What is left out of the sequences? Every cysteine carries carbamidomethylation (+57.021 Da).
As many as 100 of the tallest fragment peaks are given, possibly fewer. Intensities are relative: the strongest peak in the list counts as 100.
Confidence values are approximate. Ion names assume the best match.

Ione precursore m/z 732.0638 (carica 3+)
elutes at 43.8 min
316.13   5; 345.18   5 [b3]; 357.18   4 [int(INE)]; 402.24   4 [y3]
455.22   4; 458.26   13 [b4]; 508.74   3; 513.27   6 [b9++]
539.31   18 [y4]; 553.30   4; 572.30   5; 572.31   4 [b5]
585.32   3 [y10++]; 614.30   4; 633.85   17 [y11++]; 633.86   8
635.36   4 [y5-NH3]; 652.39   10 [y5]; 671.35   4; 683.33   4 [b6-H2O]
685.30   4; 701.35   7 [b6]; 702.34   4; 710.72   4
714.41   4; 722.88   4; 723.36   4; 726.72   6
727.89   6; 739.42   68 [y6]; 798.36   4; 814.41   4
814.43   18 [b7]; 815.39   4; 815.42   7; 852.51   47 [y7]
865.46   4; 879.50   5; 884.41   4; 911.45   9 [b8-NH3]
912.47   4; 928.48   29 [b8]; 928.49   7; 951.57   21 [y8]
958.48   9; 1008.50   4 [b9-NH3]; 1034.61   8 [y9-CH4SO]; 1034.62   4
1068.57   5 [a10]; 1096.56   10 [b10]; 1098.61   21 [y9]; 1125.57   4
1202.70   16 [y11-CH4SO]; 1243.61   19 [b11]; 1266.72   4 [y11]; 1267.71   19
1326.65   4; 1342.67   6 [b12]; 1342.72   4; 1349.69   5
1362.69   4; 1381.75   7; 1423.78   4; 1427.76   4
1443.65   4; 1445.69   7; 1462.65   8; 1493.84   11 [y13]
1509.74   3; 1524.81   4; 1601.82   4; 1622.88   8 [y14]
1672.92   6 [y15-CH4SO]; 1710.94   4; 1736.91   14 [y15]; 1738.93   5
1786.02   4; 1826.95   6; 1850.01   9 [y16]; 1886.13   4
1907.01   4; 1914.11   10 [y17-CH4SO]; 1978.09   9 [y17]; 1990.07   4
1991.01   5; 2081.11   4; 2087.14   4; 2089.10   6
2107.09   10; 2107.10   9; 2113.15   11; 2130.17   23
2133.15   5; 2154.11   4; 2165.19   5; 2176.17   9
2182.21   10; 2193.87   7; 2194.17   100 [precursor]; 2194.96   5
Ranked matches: {"TDKINELNPAM[+15.9949]VISLHINR": 0.99}
PTMs: oxidation on M11 | Molecular formula: C94H160N28O30S | Mass error: +5.5 ppm | Matched intensity: 60% | Cleavages seen: 15 of 18 | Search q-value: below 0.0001 | Order not shown by the fragments: T1-D2, I17-R19

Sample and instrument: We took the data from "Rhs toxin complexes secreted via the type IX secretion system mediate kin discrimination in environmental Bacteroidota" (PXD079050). The sample originates from Chryseobacterium nematophagum. The sample: material: culture supernatant (secreted proteins); time: overnight culture; extract: TCA precipitation. Digestion of the proteins employed trypsin. MS instrument: timsTOF HT.